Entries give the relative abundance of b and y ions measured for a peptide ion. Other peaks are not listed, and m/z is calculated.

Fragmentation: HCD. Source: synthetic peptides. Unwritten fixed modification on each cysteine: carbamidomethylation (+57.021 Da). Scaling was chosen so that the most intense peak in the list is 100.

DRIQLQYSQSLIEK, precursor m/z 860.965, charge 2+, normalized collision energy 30
<peaks>
> (147.113,66) <y1>
> (272.135,12) <b2>
> (276.155,100) <y2>
> (385.219,8) <b3>
> (389.239,64) <y3>
> (459.246,14) <b7(2+)>
> (502.324,16) <y4>
> (502.762,12) <b8(2+)>
> (513.278,20) <b4>
> (566.791,13) <b9(2+)>
> (589.356,24) <y5>
> (610.307,72) <b10(2+)>
> (626.362,27) <b5>
> (666.849,7) <b11(2+)>
> (717.414,6) <y6>
> (723.391,6) <b12(2+)>
> (754.421,49) <b6>
> (787.912,3) <b13(2+)>
> (803.452,62) <y13(2+)>
> (804.446,18) <y7>
> (917.484,39) <b7>
> (967.509,11) <y8>
> (1004.516,21) <b8>
> (1095.568,7) <y9>
> (1132.575,20) <b9>
> (1208.652,5) <y10>
> (1219.607,36) <b10>
> (1332.691,44) <b11>
> (1336.711,2) <y11>
> (1445.775,11) <b12>
</peaks>

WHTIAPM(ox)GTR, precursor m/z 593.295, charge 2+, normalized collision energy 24
<peaks>
> (324.146,100) <b2>
> (425.193,18) <b3>
> (500.256,39) <y9(2+)>
> (538.277,4) <b4>
> (577.276,17) <y5>
> (609.314,9) <b5>
> (648.313,18) <y6>
> (761.397,25) <y7>
> (862.445,92) <y8>
</peaks>

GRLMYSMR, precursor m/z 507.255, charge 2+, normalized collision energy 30
<peaks>
> (175.119,89) <y1>
> (214.130,30) <b2>
> (306.159,9) <y2>
> (393.191,24) <y3>
> (458.254,15) <b4>
> (478.744,11) <y7(2+)>
> (556.255,65) <y4>
> (621.318,20) <b5>
> (687.295,76) <y5>
> (708.350,50) <b6>
> (800.379,100) <y6>
> (839.390,47) <b7>
</peaks>

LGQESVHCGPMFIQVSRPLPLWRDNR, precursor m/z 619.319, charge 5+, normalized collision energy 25
<peaks>
> (171.113,13) <b2>
> (175.119,2) <y1>
> (289.162,11) <y2>
> (299.171,5) <b3>
> (376.190,1) <b7(2+)>
> (428.214,2) <b4>
> (546.306,3) <y13(3+)>
> (560.290,1) <y4>
> (584.001,3) <y14(3+)>
> (614.314,4) <b6>
> (633.023,6) <y15(3+)>
> (676.703,3) <y16(3+)>
> (709.054,7) <y17(3+)>
> (728.062,8) <y18(3+)>
> (745.378,6) <b20(3+)>
> (746.369,100) <y5>
> (781.405,8) <y19(3+)>
> (827.091,3) <y20(3+)>
</peaks>